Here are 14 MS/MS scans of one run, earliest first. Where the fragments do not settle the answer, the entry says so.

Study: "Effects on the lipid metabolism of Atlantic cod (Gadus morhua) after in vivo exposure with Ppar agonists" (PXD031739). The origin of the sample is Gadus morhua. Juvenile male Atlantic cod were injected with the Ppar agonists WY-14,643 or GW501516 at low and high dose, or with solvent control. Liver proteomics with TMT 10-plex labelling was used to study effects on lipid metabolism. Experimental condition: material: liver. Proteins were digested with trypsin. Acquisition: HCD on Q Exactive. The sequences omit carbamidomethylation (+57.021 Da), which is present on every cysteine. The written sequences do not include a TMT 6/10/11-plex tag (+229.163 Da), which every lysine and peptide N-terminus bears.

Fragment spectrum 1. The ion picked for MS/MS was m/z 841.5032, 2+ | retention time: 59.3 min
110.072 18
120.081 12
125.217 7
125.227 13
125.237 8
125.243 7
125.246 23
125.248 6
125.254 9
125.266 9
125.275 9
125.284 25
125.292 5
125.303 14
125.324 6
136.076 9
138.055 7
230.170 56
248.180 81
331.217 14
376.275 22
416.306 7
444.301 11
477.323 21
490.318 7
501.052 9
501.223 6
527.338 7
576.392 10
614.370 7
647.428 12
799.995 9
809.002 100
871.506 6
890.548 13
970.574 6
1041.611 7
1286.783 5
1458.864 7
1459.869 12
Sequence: TLM(ox)SLGSVAVTK isolated at M+1
Reliability: firm
Lower-ranked matches: none in contention
Interpreted peaks:
- y1, 376.28
- y2, 477.32
- y3, 576.39
- y4, 647.43
- y7, 890.55
- b1, 331.22
- b2, 444.30
- y11-CH4SO, 1286.78
- b3-CH4SO, 527.34
- b4-CH4SO, 614.37
- b7-CH4SO, 871.51
- b8-CH4SO, 970.57
- b9-CH4SO, 1041.61
- a2, 416.31
- precursor-CH4SO++, 809.00
- intact tag, 230.17

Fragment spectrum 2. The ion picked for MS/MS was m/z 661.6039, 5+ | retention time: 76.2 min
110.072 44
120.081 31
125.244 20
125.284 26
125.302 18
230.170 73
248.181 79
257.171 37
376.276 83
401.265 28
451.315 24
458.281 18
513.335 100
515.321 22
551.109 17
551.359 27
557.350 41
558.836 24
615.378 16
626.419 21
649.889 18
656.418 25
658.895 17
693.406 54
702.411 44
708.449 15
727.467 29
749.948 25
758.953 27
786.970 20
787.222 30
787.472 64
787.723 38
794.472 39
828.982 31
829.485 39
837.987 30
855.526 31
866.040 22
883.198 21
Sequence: DLVVTTEDKITTIMLNRPAKK isolated at M+1
Reliability: good
Lower-ranked matches: none in contention
Interpreted peaks:
- y1, 376.28
- y4++, 451.32
- y8++, 708.45
- y11++, 866.04
- y17+++, 883.20
- b2, 458.28
- b3, 557.35
- b4, 656.42
- b10++, 786.97
- b11-NH3++, 828.98
- intact tag, 230.17
- b10++ 13C, 787.47
- b11-NH3++ 13C, 829.49

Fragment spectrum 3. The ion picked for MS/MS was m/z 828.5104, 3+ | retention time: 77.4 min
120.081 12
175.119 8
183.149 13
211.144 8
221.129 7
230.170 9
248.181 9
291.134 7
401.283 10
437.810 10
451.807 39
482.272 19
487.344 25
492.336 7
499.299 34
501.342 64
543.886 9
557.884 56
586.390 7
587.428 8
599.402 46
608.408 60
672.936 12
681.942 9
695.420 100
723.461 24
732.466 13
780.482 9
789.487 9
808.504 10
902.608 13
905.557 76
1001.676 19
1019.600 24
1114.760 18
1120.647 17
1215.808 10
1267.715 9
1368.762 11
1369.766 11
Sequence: KITTVITFTNPLPVPLNR isolated at M+1
Reliability: firm
Lower-ranked matches: none in contention
Interpreted peaks:
- y1, 175.12
- y4, 499.30
- y6, 695.42
- y7, 808.50
- y8, 905.56
- y9, 1019.60
- y10, 1120.65
- y11, 1267.72
- y12, 1368.76
- b1, 587.43
- b3++, 401.28
- b4, 902.61
- b4++, 451.81
- b5, 1001.68
- b5++, 501.34
- b6, 1114.76
- b6++, 557.88
- b7, 1215.81
- b7++, 608.41
- b8++, 681.94
- b9++, 732.47
- b10++, 789.49
- y4-NH3, 482.27
- b5-H2O++, 492.34
- b7-H2O++, 599.40
- b8-H2O++, 672.94
- b9-H2O++, 723.46
- b10-H2O++, 780.48
- int PL-CO, 183.15
- int PL, 211.14
- immonium F, 120.08
- intact tag, 230.17
- y12 13C, 1369.77

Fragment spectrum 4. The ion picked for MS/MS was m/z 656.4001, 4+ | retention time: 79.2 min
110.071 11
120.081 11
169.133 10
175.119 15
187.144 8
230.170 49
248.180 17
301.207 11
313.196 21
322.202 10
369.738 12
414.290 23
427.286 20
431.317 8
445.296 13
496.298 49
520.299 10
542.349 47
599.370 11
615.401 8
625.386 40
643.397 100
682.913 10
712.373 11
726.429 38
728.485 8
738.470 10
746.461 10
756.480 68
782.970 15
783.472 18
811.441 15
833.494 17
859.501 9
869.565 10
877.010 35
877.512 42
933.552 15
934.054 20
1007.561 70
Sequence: ALQTLLSTISKPVVTDIHAR isolated at M+1
Reliability: firm
Lower-ranked matches: none in contention
Interpreted peaks:
- y1, 175.12
- y4, 496.30
- y6, 712.37
- y7, 811.44
- y9, 1007.56
- y10++, 682.91
- y11++, 726.43
- y12++, 782.97
- y13++, 833.49
- y14++, 877.01
- y15++, 933.55
- b1, 301.21
- b2, 414.29
- b3, 542.35
- b4, 643.40
- b5, 756.48
- b6, 869.57
- b4-H2O, 625.39
- b5-H2O, 738.47
- a4, 615.40
- a5, 728.49
- int SK-H2O, 427.29
- int SK, 445.30
- immonium H, 110.07
- intact tag, 230.17
- y12++ 13C, 783.47
- y14++ 13C, 877.51
- y15++ 13C, 934.05

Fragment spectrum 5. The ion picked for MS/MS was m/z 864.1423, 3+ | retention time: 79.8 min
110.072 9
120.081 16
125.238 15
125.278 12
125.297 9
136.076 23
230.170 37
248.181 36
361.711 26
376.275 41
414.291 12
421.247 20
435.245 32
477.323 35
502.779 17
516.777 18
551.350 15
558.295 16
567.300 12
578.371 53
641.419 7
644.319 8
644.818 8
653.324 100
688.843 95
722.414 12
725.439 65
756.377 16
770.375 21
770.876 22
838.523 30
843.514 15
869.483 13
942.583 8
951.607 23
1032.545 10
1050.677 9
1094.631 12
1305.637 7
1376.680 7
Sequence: ALHGNFYTGDAYVLLFTTK isolated at M+1
Reliability: firm
Lower-ranked matches: none in contention
Interpreted peaks:
- y1, 376.28
- y2, 477.32
- y3, 578.37
- y4, 725.44
- y5, 838.52
- y6, 951.61
- y7, 1050.68
- b2, 414.29
- b3, 551.35
- b5, 722.41
- b5++, 361.71
- b6, 869.48
- b6++, 435.25
- b7, 1032.55
- b7++, 516.78
- b8++, 567.30
- b10, 1305.64
- b10++, 653.32
- b11, 1376.68
- b11++, 688.84
- b12++, 770.38
- b8-H2O++, 558.30
- b10-H2O++, 644.32
- b10-NH3++, 644.82
- immonium H, 110.07
- immonium F, 120.08
- immonium Y, 136.08
- intact tag, 230.17
- b12++ 13C, 770.88

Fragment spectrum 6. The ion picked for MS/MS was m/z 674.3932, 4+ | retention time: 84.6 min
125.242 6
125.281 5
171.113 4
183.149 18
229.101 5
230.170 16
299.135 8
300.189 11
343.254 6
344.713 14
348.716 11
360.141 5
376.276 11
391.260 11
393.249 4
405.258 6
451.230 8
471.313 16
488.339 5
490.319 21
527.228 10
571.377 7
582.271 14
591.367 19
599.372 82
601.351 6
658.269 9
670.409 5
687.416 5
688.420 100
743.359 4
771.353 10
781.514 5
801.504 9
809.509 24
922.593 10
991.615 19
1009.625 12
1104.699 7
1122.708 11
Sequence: LQQPIISLPSGGPMMLIPTNK isolated at M+1
Reliability: firm
Lower-ranked matches: none in contention
Interpreted peaks:
- y1, 376.28
- y2, 490.32
- y3, 591.37
- y4, 688.42
- y4++, 344.71
- y5, 801.50
- b1, 343.25
- b2, 471.31
- b3, 599.37
- b5, 809.51
- b6, 922.59
- b7, 1009.63
- b8, 1122.71
- y4-H2O, 670.41
- b7-H2O, 991.62
- b8-H2O, 1104.70
- a3, 571.38
- a5, 781.51
- int PM, 229.10
- int PSGG, 299.14
- int PMM, 360.14
- int PSGGPM, 527.23
- intact tag, 230.17

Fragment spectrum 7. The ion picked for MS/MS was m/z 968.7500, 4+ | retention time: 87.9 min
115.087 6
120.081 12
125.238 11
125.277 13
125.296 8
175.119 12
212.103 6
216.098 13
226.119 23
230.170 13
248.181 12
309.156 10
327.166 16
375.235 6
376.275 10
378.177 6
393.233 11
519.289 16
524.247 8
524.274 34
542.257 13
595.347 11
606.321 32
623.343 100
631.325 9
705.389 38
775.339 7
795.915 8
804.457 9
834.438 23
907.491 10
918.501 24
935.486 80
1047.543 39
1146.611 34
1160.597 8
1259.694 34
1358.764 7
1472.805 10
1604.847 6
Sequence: YMVPNTPQTSQIFVTGGSQMNVLVENVVSGSSLR isolated at M+3
Reliability: fair
Lower-ranked matches: YMVPNTPQTSQ(deam)IFVTGGSQMNVLVENVVSGSSLR isolated at M+2 (speculative); YMVPNTPQTSQIFVTGGSQ(deam)MNVLVENVVSGSSLR isolated at M+2 (speculative)
Deamidation and a 13C precursor both add about 1 Da.
Interpreted peaks for the first candidate:
- y1, 175.12
- y3, 375.24
- y5, 519.29
- y6, 606.32
- y7, 705.39
- y8, 804.46
- y9, 918.50
- y10, 1047.54
- y11, 1146.61
- y12, 1259.69
- y13, 1358.76
- y14, 1472.81
- b1, 393.23
- b2, 524.27
- b3, 623.34
- b5, 834.44
- b6, 935.49
- b8, 1160.60
- a3, 595.35
- a6, 907.49
- int PN, 212.10
- int NT, 216.10
- int PQ, 226.12
- int TPQ-H2O, 309.16
- int TPQ, 327.17
- int PQTSQ, 542.26
- immonium F, 120.08
- intact tag, 230.17

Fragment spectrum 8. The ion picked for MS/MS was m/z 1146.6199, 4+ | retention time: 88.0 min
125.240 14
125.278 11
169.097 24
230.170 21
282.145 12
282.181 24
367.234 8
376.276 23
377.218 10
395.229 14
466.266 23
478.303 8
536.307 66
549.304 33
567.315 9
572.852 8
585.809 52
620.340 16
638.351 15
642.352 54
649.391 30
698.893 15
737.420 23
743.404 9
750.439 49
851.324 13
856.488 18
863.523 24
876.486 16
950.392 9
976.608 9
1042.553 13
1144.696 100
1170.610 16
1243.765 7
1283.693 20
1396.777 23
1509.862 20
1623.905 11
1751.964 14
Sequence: HFQTIGEQLLINQPTVYDCDVPPSLATAVPALLTLCK isolated at M+2
Reliability: firm
Lower-ranked matches: none in contention
Interpreted peaks:
- y1, 376.28
- y2, 536.31
- y3, 649.39
- y4, 750.44
- y5, 863.52
- y6, 976.61
- y8, 1144.70
- y8++, 572.85
- y9, 1243.77
- b3, 642.35
- b4, 743.40
- b5, 856.49
- b7, 1042.55
- b8, 1170.61
- b8++, 585.81
- b9, 1283.69
- b10, 1396.78
- b10++, 698.89
- b11, 1509.86
- b12, 1623.91
- b13, 1751.96
- b13++, 876.49
- int PA, 169.10
- int PPS, 282.15
- int PAL, 282.18
- int PPSL, 395.23
- int PPSLA, 466.27
- int PPSLAT, 567.32
- intact tag, 230.17

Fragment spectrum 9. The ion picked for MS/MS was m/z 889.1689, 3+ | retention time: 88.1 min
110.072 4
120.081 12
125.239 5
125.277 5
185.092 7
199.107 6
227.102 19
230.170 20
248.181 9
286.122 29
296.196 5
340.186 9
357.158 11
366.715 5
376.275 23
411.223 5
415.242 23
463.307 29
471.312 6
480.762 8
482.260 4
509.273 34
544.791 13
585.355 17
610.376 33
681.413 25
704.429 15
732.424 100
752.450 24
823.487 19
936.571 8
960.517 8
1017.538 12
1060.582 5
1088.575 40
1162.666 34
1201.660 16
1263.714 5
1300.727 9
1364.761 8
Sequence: GIAGGFPMGALVTTPEIAAAFSK isolated at M+1
Reliability: firm
Lower-ranked matches: none in contention
Interpreted peaks:
- y1, 376.28
- y2, 463.31
- y3, 610.38
- y4, 681.41
- y5, 752.45
- y6, 823.49
- y7, 936.57
- y9, 1162.67
- y10, 1263.71
- y11, 1364.76
- b3, 471.31
- b5, 585.36
- b6, 732.42
- b8, 960.52
- b9, 1017.54
- b10, 1088.58
- b11, 1201.66
- b12, 1300.73
- a6, 704.43
- a10, 1060.58
- int TP, 199.11
- int PE, 227.10
- int PMG, 286.12
- int PEI, 340.19
- int PMGA, 357.16
- int PEIA, 411.22
- int PEIAA, 482.26
- immonium F, 120.08
- intact tag, 230.17

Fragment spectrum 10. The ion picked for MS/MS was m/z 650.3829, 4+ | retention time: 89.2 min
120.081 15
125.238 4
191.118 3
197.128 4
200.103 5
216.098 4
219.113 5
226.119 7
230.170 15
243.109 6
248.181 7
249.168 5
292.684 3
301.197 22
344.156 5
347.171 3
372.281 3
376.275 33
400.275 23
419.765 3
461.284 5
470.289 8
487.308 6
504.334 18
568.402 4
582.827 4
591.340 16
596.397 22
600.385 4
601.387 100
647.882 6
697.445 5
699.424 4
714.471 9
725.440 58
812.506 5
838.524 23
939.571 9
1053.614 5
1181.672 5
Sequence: GLPVEITNQIATAFAQLPQK isolated at M+1
Reliability: firm
Lower-ranked matches: none in contention
Interpreted peaks:
- y1, 376.28
- y2, 504.33
- y3, 601.39
- y3++, 301.20
- y4, 714.47
- b2, 400.28
- b4, 596.40
- b5, 725.44
- b6, 838.52
- b7, 939.57
- b8, 1053.61
- b9, 1181.67
- y2-NH3, 487.31
- y3-NH3++, 292.68
- y4-NH3, 697.45
- a2, 372.28
- a4, 568.40
- int AF-CO, 191.12
- int PV, 197.13
- int AQ, 200.10
- int TN, 216.10
- int AF, 219.11
- int PQ, 226.12
- int NQ, 243.11
- int TNQ, 344.16
- int FAQ, 347.17
- immonium F, 120.08
- intact tag, 230.17

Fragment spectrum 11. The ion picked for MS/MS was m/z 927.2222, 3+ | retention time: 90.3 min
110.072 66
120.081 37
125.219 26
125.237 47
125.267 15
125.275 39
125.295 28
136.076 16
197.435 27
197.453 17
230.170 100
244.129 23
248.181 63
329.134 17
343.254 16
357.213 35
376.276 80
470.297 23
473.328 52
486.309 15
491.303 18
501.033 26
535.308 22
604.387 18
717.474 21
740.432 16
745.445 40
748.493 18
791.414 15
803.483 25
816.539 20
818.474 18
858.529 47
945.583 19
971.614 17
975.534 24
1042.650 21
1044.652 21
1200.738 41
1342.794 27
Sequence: GFTPLILAATAGHVGVVEVLLDK isolated at M+1
Reliability: firm
Lower-ranked matches: none in contention
Interpreted peaks:
- y1, 376.28
- y2, 491.30
- y3, 604.39
- y4, 717.47
- y5, 816.54
- y6, 945.58
- y7, 1044.65
- y9, 1200.74
- b3, 535.31
- b5, 745.45
- b6, 858.53
- b7, 971.61
- b8, 1042.65
- b12, 1342.79
- b13++, 740.43
- b15++, 818.47
- int AAT, 244.13
- int LAAT, 357.21
- immonium H, 110.07
- immonium F, 120.08
- intact tag, 230.17

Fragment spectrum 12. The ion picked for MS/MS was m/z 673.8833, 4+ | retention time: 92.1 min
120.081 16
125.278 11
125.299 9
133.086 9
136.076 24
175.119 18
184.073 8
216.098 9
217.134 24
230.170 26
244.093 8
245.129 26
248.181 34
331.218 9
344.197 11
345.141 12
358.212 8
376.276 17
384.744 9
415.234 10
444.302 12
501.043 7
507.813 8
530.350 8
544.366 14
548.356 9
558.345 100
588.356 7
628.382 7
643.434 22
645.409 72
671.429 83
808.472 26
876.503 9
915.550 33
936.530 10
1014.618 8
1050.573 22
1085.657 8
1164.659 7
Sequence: TINIPFVAVTNELNQYPFLLR isolated at M+1
Reliability: firm
Lower-ranked matches: none in contention
Interpreted peaks:
- y1, 175.12
- y4, 548.36
- y5, 645.41
- y6, 808.47
- y7, 936.53
- y8, 1050.57
- b1, 331.22
- b2, 444.30
- b3, 558.35
- b4, 671.43
- b6, 915.55
- b7, 1014.62
- b8, 1085.66
- y5-NH3, 628.38
- a3, 530.35
- a4, 643.43
- int TN, 216.10
- int PF-CO, 217.13
- int NE, 244.09
- int PF, 245.13
- int PFV, 344.20
- int TNE, 345.14
- int IPF, 358.21
- int PFVA, 415.23
- immonium F, 120.08
- immonium Y, 136.08
- intact tag, 230.17

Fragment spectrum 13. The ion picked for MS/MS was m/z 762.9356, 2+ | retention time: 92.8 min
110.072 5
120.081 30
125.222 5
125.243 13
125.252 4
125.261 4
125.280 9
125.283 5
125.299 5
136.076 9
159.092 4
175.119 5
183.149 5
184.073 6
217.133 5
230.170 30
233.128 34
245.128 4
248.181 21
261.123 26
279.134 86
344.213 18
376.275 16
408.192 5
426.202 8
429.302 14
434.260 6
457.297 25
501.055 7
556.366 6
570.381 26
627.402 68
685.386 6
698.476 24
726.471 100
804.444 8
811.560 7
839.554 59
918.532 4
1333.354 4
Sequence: NIIGVIPYFPY
Reliability: firm
Lower-ranked matches: none in contention
Interpreted peaks:
- y2, 279.13
- y3, 426.20
- b1, 344.21
- b2, 457.30
- b3, 570.38
- b4, 627.40
- b5, 726.47
- b6, 839.55
- y2-H2O, 261.12
- y3-H2O, 408.19
- a2, 429.30
- a5, 698.48
- a6, 811.56
- int FP-CO, 217.13
- int FP, 245.13
- immonium F, 120.08
- immonium Y, 136.08
- intact tag, 230.17

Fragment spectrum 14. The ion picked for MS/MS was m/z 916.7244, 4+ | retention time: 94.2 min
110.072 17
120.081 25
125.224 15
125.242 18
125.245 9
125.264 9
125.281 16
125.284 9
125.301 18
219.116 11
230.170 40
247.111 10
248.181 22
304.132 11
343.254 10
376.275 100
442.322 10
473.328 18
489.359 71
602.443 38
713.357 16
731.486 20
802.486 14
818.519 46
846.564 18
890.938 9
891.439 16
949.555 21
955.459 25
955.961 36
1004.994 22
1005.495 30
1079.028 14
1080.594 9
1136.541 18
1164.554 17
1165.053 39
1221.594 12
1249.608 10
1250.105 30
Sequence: LVTTSAFMCNAAFHEVFDGIGVM(ox)VSELLK isolated at M+3
Reliability: fair
Lower-ranked matches: LVTTSAFMCN(deam)AAFHEVFDGIGVM(ox)VSELLK isolated at M+2 (speculative)
Deamidation and a 13C precursor both add about 1 Da.
Interpreted peaks for the first candidate:
- y1, 376.28
- y2, 489.36
- y3, 602.44
- y4, 731.49
- y5, 818.52
- b1, 343.25
- b2, 442.32
- b6, 802.49
- b7, 949.56
- b8, 1080.59
- b14++, 890.94
- b15++, 955.46
- b16++, 1004.99
- b19++, 1164.55
- b21++, 1249.61
- int VM(ox)-CO, 219.12
- int VM(ox), 247.11
- int GVM(ox), 304.13
- immonium H, 110.07
- immonium F, 120.08
- intact tag, 230.17
- b14++ 13C, 891.44
- b15++ 13C, 955.96
- b16++ 13C, 1005.50
- b19++ 13C, 1165.05
- b21++ 13C, 1250.11